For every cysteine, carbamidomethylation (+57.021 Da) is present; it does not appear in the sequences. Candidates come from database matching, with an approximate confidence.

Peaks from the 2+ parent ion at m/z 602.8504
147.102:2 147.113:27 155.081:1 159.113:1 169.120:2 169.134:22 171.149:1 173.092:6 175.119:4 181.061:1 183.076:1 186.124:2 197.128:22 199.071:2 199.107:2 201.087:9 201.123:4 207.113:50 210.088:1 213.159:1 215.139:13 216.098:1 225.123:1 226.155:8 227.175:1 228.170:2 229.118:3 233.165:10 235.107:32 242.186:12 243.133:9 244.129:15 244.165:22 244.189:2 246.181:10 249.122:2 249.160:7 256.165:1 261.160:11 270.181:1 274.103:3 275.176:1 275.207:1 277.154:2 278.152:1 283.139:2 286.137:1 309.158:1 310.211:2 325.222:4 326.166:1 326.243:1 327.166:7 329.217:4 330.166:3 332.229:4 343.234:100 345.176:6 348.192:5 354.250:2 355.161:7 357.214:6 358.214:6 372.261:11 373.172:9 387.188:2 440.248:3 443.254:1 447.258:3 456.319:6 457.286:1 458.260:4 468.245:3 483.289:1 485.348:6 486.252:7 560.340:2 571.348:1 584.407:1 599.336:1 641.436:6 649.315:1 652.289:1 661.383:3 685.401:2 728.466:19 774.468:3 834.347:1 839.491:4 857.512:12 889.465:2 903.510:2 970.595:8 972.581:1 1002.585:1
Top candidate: AYLESGVIKPK
Assignment confidence: 99%
Calculated mass: 1203.6863 Da
Explained intensity: 40%
Backbone bonds with an ion: 9 of 10
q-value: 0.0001
From protein: Carbamoyl phosphate synthase arginine-specific large chain, mitochondrial (MMYC01_200506, A0A175WGX2)
Neutral mass: 1203.686 Da
Ions assigned: 207.11 is a2 | 235.11 is b2 | 147.11 is y1 | 244.17 is y2 | 728.47 is y7 | 244.13 is internal-SGV | 857.51 is y8 | 372.26 is y3 | 373.17 is internal-ESGV | 970.60 is y9 | 226.16 is y2-H2O | 357.21 is internal-SGVI | 485.35 is y4 | 641.44 is y6 | 348.19 is b3 | 839.49 is y8-H2O | 330.17 is internal-LES | 274.10 is internal-ESG | 354.25 is y3-H2O | 387.19 is internal-LESG | 584.41 is y5 | 270.18 is internal-GVI

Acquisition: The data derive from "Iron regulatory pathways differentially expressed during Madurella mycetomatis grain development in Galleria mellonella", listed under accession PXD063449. Origin (species): Madurella mycetomatis. Madurella mycetomatis grain formation was studied in a Galleria mellonella larval infection model by transcriptomics. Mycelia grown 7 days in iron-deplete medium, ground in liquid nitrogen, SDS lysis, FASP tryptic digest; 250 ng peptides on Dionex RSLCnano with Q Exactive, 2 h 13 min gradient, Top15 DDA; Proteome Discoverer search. Protease used: trypsin. The spectra come from Q Exactive, and fragmentation was by HCD.